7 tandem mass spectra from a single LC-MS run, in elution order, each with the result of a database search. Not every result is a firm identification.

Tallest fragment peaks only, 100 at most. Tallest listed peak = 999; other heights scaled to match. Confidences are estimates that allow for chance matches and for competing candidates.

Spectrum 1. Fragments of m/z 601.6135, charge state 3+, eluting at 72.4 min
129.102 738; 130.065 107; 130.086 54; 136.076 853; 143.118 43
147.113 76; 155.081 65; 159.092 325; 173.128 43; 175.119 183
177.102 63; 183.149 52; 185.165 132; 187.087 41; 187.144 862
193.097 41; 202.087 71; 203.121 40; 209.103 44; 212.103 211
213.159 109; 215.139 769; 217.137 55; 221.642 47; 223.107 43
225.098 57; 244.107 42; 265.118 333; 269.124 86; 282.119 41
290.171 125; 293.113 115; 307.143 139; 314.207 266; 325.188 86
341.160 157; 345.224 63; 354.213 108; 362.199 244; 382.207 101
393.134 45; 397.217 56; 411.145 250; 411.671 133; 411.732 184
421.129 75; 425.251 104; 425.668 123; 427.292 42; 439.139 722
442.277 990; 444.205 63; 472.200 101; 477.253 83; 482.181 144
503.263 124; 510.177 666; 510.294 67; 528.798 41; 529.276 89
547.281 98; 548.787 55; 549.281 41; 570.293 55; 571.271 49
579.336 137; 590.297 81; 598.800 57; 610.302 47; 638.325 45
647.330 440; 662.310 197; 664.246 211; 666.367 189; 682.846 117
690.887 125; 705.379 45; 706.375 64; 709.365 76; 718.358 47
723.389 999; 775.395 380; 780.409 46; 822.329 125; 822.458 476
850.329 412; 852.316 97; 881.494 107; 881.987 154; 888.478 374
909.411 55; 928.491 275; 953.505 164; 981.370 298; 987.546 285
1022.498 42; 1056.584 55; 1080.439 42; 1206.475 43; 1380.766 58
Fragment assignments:
* 155.081 = int. PG
* 159.092 = immonium W
* 175.119 = y1
* 209.103 = int. HA
* 221.642 = y4 2+
* 225.098 = int. SH
* 244.107 = int. GW
* 282.119 = int. GSH
* 290.171 = y5 2+
* 341.160 = int. PGW
* 345.224 = y3
* 362.199 = y7 2+
* 411.145 = a4
* 411.732 = y8 2+
* 421.129 = b4-H2O
* 425.251 = y4-NH3
* 425.668 = b8 2+
* 439.139 = b4
* 442.277 = y4
* 472.200 = int. PGWM
* 477.253 = y9 2+
* 482.181 = b9-H2O 2+
* 510.177 = b5
* 570.293 = y10 2+
* 571.271 = int. PGWMV
* 579.336 = y5
* 598.800 = y11 2+
* 638.325 = y12-H2O 2+
* 647.330 = y12 2+
* 664.246 = b7
* 666.367 = y6
* 682.846 = y13 2+
* 705.379 = y7-H2O
* 723.389 = y7
* 822.329 = a8
* 822.458 = y8
* 850.329 = b8
* 953.505 = y9
* 981.370 = b9
* 1080.439 = b10
* 1206.475 = b12-H2O
Match: C[+39.9949]GTHAPGWMVGSHPGLR (0.70)

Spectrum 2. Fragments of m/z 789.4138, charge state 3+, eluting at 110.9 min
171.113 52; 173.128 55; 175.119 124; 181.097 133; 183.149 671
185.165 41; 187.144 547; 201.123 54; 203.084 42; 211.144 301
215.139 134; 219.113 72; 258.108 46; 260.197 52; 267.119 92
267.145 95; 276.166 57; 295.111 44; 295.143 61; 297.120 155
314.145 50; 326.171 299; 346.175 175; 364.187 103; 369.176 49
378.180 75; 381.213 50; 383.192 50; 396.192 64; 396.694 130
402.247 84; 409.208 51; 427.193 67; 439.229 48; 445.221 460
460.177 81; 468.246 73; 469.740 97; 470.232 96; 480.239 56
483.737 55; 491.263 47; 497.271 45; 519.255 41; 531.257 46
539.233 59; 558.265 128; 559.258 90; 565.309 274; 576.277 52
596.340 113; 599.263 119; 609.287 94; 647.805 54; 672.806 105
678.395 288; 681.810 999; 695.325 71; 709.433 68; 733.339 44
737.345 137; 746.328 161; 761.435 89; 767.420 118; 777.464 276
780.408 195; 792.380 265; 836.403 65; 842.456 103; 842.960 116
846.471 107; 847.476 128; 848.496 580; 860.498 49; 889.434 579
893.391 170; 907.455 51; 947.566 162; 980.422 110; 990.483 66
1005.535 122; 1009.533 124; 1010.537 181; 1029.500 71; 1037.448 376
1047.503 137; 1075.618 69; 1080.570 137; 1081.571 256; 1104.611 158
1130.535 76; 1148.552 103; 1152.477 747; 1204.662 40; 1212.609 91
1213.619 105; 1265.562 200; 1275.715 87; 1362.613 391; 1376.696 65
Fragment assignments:
* 175.119 = y1
* 267.145 = a2
* 295.143 = b2
* 378.180 = b3-H2O
* 396.192 = b3
* 396.694 = y7 2+
* 445.221 = y8 2+
* 491.263 = b4-H2O
* 539.233 = y4
* 695.325 = y6
* 792.380 = y7
* 889.434 = y8
* 990.483 = y9
* 1005.535 = b9
* 1029.500 = y10-H2O
* 1047.503 = y10
* 1104.611 = b10
* 1130.535 = y11-H2O
* 1148.552 = y11
Match: FFTIKPGDVVITGTPPGVGC[+57.0215]FR picked at isotope +1 (0.99)

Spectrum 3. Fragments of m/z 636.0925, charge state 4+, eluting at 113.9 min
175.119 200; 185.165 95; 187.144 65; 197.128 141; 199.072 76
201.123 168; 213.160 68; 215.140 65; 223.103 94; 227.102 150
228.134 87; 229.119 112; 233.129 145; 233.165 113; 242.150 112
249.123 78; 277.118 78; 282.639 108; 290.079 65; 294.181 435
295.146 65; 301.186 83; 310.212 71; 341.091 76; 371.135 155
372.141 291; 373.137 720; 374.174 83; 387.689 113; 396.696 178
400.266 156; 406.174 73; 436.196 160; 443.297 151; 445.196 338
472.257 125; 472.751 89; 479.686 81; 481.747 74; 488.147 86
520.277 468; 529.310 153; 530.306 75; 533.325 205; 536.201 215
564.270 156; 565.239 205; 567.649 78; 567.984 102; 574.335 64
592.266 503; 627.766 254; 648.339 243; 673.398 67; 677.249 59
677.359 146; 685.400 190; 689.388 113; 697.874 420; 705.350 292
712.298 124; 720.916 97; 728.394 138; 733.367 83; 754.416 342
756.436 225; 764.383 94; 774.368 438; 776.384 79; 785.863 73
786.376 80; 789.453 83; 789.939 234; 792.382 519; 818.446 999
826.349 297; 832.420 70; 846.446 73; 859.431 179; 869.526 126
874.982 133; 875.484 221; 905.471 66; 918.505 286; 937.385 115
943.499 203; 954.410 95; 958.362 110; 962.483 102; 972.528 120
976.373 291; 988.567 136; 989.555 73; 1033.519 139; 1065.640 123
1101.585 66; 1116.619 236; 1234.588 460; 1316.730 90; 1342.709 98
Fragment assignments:
* 223.103 = b3 2+
* 242.150 = int. LGA
* 294.181 = y2
* 387.689 = b6-H2O 2+
* 396.696 = b6 2+
* 445.196 = b3
* 481.747 = b8 2+
* 520.277 = y4
* 564.270 = a4
* 592.266 = b4
* 648.339 = y5
* 677.359 = a5
* 697.874 = y11 2+
* 705.350 = b5
* 754.416 = y12 2+
* 764.383 = a6
* 774.368 = b6-H2O
* 789.939 = y13 2+
* 792.382 = b6
* 818.446 = y14 2+
* 874.982 = y15 2+
* 875.484 = y15 2+ 13C
* 905.471 = b7
* 918.505 = y16 2+
* 962.483 = b8
* 1033.519 = b9
Match: RQC[+57.0215]FLSLGALVNRITYQPEFK picked at isotope +1 (0.99)

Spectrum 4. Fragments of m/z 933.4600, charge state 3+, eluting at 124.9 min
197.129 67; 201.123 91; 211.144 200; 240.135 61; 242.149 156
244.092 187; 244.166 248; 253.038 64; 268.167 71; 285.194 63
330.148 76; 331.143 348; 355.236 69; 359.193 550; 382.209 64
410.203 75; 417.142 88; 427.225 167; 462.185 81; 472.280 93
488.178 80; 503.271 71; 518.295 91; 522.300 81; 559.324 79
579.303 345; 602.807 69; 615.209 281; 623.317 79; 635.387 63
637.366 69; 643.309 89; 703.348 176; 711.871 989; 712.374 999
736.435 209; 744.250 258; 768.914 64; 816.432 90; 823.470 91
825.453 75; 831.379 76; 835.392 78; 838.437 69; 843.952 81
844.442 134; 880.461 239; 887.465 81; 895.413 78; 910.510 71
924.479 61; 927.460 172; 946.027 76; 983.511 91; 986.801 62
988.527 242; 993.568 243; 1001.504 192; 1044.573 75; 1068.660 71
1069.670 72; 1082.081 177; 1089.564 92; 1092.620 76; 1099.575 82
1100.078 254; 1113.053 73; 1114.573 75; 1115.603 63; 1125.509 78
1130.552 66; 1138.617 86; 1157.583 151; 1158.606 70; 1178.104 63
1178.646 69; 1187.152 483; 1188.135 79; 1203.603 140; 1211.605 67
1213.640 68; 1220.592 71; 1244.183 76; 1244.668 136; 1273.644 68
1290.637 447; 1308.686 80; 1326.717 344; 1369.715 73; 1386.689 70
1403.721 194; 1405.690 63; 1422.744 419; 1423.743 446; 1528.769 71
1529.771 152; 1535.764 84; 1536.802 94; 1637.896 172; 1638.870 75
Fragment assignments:
* 211.144 = b2
* 359.193 = y3
* 472.280 = y4
* 831.379 = b7
* 838.437 = y7
* 927.460 = y16 2+
* 983.511 = y8-H2O
* 1001.504 = y8
* 1114.573 = y9
* 1213.640 = y10
Match: LPMTMEQLGQ[+0.9840]SYGFVLYHTQIPDK picked at isotope +1 (0.60); alternatively LPMTMEQLGQSYGFVLYHTQIPDK picked at isotope +2 (0.20)
Either deamidation, or the instrument picked a heavier isotope.

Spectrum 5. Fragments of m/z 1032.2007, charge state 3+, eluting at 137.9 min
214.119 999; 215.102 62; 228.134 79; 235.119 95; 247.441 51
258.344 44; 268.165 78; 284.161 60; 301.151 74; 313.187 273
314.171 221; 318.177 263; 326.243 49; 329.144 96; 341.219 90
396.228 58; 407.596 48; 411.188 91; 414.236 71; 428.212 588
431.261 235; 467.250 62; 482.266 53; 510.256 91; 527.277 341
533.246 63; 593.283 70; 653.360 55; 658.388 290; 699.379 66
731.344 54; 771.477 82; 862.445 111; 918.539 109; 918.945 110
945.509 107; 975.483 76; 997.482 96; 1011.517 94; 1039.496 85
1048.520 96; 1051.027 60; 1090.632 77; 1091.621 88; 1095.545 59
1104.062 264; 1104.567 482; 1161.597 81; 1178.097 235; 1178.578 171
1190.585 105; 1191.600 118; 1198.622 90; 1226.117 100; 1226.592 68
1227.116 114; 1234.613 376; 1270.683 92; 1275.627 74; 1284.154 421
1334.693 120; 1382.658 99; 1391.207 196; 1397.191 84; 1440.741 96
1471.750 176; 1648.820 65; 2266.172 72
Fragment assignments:
* 214.119 = b2
* 215.102 = int. VD
* 228.134 = int. IN
* 301.151 = y3-NH3
* 313.187 = b3
* 314.171 = int. VDV
* 318.177 = y3
* 329.144 = int. NVD
* 341.219 = int. INI
* 411.188 = b4-NH3
* 414.236 = y4-NH3
* 428.212 = b4
* 431.261 = y4
* 510.256 = b5-NH3
* 527.277 = b5
* 658.388 = y6
* 771.477 = y7
* 918.539 = y8
* 1090.632 = y10
* 1095.545 = y20-NH3 2+
* 1104.062 = y20 2+
* 1104.567 = y20 2+ 13C
* 1226.117 = y22-NH3 2+
* 1234.613 = y22 2+
* 1275.627 = b23 2+
* 1284.154 = y23 2+
* 1391.207 = y25 2+
* 1440.741 = y26 2+
Match: VNVDVVNFGEEESNTEKLTAFINILNGK picked at isotope +1 (0.90)

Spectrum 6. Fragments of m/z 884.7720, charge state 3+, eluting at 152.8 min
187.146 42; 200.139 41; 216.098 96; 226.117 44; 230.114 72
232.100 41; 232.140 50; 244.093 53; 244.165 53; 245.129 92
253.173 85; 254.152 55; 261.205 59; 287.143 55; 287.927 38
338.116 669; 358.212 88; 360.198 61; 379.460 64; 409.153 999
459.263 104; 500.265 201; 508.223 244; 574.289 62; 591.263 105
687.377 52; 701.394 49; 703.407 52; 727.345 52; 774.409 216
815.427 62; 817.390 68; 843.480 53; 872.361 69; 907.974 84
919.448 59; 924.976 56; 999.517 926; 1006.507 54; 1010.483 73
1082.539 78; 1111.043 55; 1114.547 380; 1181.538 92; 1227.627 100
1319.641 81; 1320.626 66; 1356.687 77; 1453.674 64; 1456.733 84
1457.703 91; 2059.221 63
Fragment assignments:
* 216.098 = int. QS
* 226.117 = int. PQ
* 230.114 = int. TQ
* 232.140 = y2
* 245.129 = int. PF
* 338.116 = b2
* 358.212 = int. PFL
* 360.198 = y3
* 409.153 = b3
* 459.263 = y4
* 500.265 = y9 2+
* 508.223 = b4
* 574.289 = y5
* 591.263 = b5-H2O
* 687.377 = y6
* 774.409 = y7
* 999.517 = y9
* 1114.547 = y10
* 1227.627 = y11
* 1456.733 = y13
Match: [+43.0058]-MYAVTETPFLTQIDPQSLDVQGR (0.90)

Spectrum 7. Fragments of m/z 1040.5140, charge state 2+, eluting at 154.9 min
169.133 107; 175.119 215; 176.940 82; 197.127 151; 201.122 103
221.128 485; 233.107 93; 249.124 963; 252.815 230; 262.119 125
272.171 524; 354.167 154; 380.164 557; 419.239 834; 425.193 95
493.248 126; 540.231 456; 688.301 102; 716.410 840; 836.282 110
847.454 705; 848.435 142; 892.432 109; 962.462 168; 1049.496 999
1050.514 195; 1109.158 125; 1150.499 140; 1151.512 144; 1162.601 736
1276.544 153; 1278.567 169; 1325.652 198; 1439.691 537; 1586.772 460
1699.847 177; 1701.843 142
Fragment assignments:
* 175.119 = y1
* 201.122 = int. LS
* 221.128 = a2
* 249.124 = b2
* 262.119 = int. FN
* 272.171 = y2
* 380.164 = b3
* 419.239 = y3
* 493.248 = b4
* 716.410 = y6
* 847.454 = y7
* 962.462 = y8
* 1049.496 = y9
* 1162.601 = y10
* 1325.652 = y11
* 1439.691 = y12
* 1586.772 = y13
* 1699.847 = y14
Match: TFMLFNYLSDMPTVFPR picked at isotope +1 (0.99)

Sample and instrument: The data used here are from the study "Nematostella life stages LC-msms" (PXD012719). Species: Nematostella vectensis. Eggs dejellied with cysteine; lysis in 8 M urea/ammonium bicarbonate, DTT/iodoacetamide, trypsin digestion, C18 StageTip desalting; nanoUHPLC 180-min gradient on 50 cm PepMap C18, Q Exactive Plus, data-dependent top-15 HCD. Protease: trypsin. Fragmented using HCD.